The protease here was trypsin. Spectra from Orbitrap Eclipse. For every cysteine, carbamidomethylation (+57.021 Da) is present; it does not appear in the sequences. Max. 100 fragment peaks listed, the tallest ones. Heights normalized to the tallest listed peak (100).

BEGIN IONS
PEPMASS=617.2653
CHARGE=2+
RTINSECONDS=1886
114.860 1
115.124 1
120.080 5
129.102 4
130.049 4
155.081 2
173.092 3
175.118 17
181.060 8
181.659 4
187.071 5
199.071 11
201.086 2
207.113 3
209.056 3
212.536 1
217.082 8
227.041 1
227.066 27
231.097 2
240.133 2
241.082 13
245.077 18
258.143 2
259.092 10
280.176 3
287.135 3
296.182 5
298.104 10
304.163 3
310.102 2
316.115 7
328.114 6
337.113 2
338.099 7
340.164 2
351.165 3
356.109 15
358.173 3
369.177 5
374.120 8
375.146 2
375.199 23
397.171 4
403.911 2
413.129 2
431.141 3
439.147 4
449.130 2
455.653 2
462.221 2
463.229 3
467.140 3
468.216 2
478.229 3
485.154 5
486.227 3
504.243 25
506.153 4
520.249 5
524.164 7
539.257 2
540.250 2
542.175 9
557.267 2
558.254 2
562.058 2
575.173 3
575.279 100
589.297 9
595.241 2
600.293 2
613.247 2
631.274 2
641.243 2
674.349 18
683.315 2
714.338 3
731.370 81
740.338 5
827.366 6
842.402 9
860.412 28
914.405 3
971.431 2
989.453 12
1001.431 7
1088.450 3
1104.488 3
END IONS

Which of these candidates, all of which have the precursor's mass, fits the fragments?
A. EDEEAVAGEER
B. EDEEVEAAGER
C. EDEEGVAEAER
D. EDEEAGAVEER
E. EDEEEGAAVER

C fits best. b and y ions matched: 8 for A, 8 for B, 12 for C, 8 for D and 8 for E.

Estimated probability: 0.99
Labelled peaks: int(AE-CO) at 173.092, y1+ at 175.118, int(EG) at 187.071, int(AE) at 201.086, a2+ at 217.082, b2-H2O+ at 227.066, int(EE-CO) at 231.097, int(EE-H2O) at 241.082, b2+ at 245.077, int(EE) at 259.092, y2-NH3+ at 287.135, int(EEG-H2O) at 298.104, y2+ at 304.163, int(EEG) at 316.115, b3-H2O+ at 356.109, y3-NH3+ at 358.173, b3+ at 374.120, y3+ at 375.199, int(DEEG) at 431.141, b4-H2O+ at 485.154, y4-H2O+ at 486.227, y4+ at 504.243, b5-H2O+ at 542.175, y5-H2O+ at 557.267, y5-NH3+ at 558.254, y5+ at 575.279, b6-H2O+ at 641.243, y6+ at 674.349, y7-NH3+ at 714.338, y7+ at 731.370, y8-H2O+ at 842.402, y8+ at 860.412, y9+ at 989.453, y10+ at 1104.488